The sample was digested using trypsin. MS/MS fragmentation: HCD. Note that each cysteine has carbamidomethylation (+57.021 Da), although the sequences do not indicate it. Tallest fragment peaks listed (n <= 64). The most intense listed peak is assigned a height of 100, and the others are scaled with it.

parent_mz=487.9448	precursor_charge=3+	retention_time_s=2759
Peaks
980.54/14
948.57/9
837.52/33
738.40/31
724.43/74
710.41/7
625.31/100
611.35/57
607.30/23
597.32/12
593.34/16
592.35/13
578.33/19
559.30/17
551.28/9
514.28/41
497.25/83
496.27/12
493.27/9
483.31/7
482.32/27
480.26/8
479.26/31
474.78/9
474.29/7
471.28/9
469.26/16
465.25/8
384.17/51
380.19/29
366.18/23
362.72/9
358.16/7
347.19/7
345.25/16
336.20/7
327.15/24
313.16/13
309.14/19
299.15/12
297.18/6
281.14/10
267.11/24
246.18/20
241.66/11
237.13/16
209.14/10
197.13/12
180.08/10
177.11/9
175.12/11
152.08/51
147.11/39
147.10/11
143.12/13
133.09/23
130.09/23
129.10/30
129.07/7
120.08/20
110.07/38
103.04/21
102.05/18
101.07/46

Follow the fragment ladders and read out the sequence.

Precursor neutral mass is 1460.813 Da (m/z 487.9448, charge state 3+).

Beginning at water plus a proton (19.018), read the y ions from the C-terminus:
y1 147.11: +128.09 = K
y2 246.18: +99.07 = V
y3 345.25: +99.07 = V
y5 611.35: +266.10 = possibly E + H
y6 724.43: +113.08 = L/I
y7 837.52: +113.09 = L/I
Beyond the last y ion, up to the whole peptide (MH+): 624.30 = an unread stretch

The b series goes from the N-terminus, and its starting value is a proton (1.007):
b1 180.08: +179.07 = H with the terminal +42.01
b2 327.15: +147.07 = F
b3 384.17: +57.02 = G
b4 497.25: +113.08 = L/I
b5 625.31: +128.06 = Q
b6 738.40: +113.09 = L/I

The steps fix (+42.01)-HFGLQLL[gap 266.10]VVK, where a mass stands for residues that they leave open. L stands for leucine or isoleucine, which have the same mass.

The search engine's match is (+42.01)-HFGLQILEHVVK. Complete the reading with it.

EH weighs 266.102, for the gap of 266.10.
Peptide mass: 1460.814 Da (calculated).

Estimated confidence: secure, 99%
Assignments: 147.11 [y1] | 246.18 [y2] | 345.25 [y3] | 241.66 [y4++] | 611.35 [y5] | 724.43 [y6] | 362.72 [y6++] | 837.52 [y7] | 180.08 [b1] | 327.15 [b2] | 384.17 [b3] | 497.25 [b4] | 625.31 [b5] | 313.16 [b5++] | 738.40 [b6] | 559.30 [b9++] | 129.10 [y1-H2O] | 130.09 [y1-NH3] | 593.34 [y5-H2O] | 297.18 [y5-H2O++] | 474.29 [y8-H2O++] | 474.78 [y8-NH3++] | 309.14 [b2-H2O] | 607.30 [b5-H2O] | 152.08 [a1] | 299.15 [a2] | 469.26 [a4] | 597.32 [a5] | 209.14 [HV-CO internal] | 237.13 [HV internal] | 267.11 [EH internal] | 336.20 [HVV internal] | 380.19 [LEH internal] | 465.25 [EHVV internal] | 479.26 [LEHV internal] | 101.07 [immonium Q] | 102.05 [immonium E] | 110.07 [immonium H] | 120.08 [immonium F]